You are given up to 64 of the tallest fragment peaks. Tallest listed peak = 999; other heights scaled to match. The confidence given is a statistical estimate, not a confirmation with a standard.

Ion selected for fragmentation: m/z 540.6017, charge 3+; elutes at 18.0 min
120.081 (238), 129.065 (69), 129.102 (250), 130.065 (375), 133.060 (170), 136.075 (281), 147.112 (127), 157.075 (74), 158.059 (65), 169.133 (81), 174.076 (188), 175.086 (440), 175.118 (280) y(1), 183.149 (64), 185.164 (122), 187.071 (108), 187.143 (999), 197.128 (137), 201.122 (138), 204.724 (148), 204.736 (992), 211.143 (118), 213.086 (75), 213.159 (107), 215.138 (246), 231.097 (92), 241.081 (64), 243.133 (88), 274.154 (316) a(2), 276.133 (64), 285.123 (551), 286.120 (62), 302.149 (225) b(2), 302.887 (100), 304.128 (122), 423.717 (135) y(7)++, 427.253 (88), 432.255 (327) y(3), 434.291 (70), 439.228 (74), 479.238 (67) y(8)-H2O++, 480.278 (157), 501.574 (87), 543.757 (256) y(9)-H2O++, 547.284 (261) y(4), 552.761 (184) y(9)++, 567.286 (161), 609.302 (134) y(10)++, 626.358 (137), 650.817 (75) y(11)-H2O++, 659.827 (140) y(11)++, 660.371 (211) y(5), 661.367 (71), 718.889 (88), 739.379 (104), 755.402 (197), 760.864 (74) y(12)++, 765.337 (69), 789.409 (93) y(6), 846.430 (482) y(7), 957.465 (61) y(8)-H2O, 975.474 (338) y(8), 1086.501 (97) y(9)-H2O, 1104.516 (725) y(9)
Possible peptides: {"VW[Oxidation]TIEEGELDKER": "high"}
Modifications: oxidation on W2 | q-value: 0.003 | Protein's organism: Mus musculus | Observed mass: 1618.783 Da

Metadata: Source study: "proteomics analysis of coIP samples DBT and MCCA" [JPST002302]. Species of origin: Mus musculus. The sample: treatment: anti-MCCA antibody pull-down. Peptides were generated by digestion with trypsin. Tandem mass spectra were obtained on Q Exactive by means of HCD fragmentation.